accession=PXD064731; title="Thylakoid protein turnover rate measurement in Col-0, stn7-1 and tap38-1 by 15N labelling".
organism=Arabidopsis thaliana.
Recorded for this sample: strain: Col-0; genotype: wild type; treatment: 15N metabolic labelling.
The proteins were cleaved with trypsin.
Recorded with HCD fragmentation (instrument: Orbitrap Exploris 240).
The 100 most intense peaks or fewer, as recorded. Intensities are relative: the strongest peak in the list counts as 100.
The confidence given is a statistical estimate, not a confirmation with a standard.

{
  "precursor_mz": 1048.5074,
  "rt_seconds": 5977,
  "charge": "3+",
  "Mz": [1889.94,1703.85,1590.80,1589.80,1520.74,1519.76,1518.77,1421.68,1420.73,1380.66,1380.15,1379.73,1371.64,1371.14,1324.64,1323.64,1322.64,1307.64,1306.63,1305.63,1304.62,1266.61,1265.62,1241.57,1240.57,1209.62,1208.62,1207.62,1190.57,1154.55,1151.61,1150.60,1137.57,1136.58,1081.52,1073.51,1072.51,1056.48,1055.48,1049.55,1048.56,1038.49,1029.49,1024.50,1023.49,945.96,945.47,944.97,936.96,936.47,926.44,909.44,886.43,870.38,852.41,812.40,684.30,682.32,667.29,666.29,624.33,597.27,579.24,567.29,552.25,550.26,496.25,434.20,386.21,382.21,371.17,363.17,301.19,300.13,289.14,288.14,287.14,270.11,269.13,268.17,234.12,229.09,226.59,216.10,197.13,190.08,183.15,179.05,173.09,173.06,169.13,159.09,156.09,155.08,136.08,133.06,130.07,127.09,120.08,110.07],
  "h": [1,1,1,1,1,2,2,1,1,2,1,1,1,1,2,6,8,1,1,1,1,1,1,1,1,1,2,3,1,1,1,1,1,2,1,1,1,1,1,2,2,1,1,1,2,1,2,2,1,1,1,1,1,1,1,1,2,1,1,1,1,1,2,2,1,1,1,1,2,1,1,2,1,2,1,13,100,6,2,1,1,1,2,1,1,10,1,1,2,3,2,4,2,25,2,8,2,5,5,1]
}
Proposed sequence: GPIENLFDHLADPVANNAWSYATNFVPGN (confident)
PTMs: none; Mass error: +7.0 ppm; Matched intensity: 84%; Cleavages seen: 18 of 28; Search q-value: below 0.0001
Ions assigned:
ion	m/z
imm H	110.07
imm F	120.08
a2	127.09
y1	133.06
imm Y	136.08
b2	155.08
b2+i	156.09
imm W	159.09
int(PV-CO)	169.13
y2-NH3	173.06
int(AT)	173.09
y2	190.08
int(PV)	197.13
int(TN)	216.10
int(NN)	229.09
b3	268.17
y3-H2O	269.13
y3-NH3	270.11
y3	287.14
y3+i	288.14
y3+2i	289.14
int(ANN)	300.13
int(TNF)	363.17
int(ANNA)	371.17
int(PVAN)	382.21
y4	386.21
int(ATNF)	434.20
int(PVANN)	496.25
int(PVANNA)	567.29
b6	624.33
b8	886.43
b17(2+)	909.44
b18(2+)	944.97
b18(2+)+i	945.47
b18(2+)+2i	945.96
b9	1023.49
b9+i	1024.50
b19-NH3(2+)	1029.49
b20-H2O(2+)	1072.51
b20(2+)	1081.52
b10	1136.58
b11	1207.62
b11+i	1208.62
b11+2i	1209.62
b12-H2O	1304.62
b12-H2O+i	1305.63
b12	1322.64
b12+i	1323.64
b12+2i	1324.64
b25-NH3(2+)	1371.14
b25-NH3(2+)+i	1371.64
b14	1518.77
b14+i	1519.76
b15	1589.80
b15+i	1590.80
b16	1703.85